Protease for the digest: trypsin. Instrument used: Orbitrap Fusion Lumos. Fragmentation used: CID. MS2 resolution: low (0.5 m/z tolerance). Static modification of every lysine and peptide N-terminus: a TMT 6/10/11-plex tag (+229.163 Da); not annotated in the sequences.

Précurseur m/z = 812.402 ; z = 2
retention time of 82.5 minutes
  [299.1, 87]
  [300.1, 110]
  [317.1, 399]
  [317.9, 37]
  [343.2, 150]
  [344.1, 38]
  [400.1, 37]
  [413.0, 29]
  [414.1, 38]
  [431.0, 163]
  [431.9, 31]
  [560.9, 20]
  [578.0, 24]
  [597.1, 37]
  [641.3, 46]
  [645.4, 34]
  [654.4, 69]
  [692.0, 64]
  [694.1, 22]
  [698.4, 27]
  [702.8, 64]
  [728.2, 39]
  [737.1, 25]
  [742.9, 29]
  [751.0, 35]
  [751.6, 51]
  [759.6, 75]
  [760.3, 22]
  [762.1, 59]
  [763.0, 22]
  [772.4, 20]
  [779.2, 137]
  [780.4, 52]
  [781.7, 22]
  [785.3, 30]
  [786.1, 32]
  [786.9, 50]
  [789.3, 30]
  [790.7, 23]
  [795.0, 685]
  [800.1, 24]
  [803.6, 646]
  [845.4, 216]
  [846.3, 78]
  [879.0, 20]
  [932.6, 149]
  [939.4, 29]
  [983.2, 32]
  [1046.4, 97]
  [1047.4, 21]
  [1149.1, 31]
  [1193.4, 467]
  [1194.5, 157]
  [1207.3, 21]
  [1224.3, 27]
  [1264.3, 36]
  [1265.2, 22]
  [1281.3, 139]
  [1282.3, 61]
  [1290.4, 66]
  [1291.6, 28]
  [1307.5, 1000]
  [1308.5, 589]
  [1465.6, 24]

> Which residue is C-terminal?
The residue is serine (S).

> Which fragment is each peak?
b11+: 1307.5
precursor-H2O++: 803.6
b11+ 13C: 1308.5
b10+: 1193.4
y3+: 317.1
b7+: 845.4
y4+: 431.0
b10+ 13C: 1194.5
b1+: 343.2
b8+: 932.6
y13+: 1281.3
y7+: 779.2
y3-NH3+: 300.1
b9+: 1046.4
y3-H2O+: 299.1
b7+ 13C: 846.3
b11-NH3+: 1290.4
y6+: 692.0
y13+ 13C: 1282.3
y7-NH3+: 762.1
b5+: 641.3
y4-NH3+: 414.1
b2+: 400.1
y13-NH3+: 1264.3
y9+: 983.2
y4+ 13C: 431.9
y4-H2O+: 413.0
b11-NH3+ 13C: 1291.6
b6+: 698.4
y5+: 578.0
y13-NH3+ 13C: 1265.2
y7-NH3+ 13C: 763.0
y12-NH3+: 1207.3
b9+ 13C: 1047.4

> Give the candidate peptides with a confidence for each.
IGPGSGFSNFNPNS
Match confidence: 0.99

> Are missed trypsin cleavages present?
No missed sites.

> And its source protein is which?
Trinucleotide repeat-containing gene 6B protein (TNRC6B, Q9UPQ9), residues 293 to 306.

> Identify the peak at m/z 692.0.
m/z 692.0 is labelled y6+, which refers to the last 6 residues (NFNPNS), charge 1+.

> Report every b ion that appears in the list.
b1, b2, b5, b6, b7, b8, b9, b10 and b11.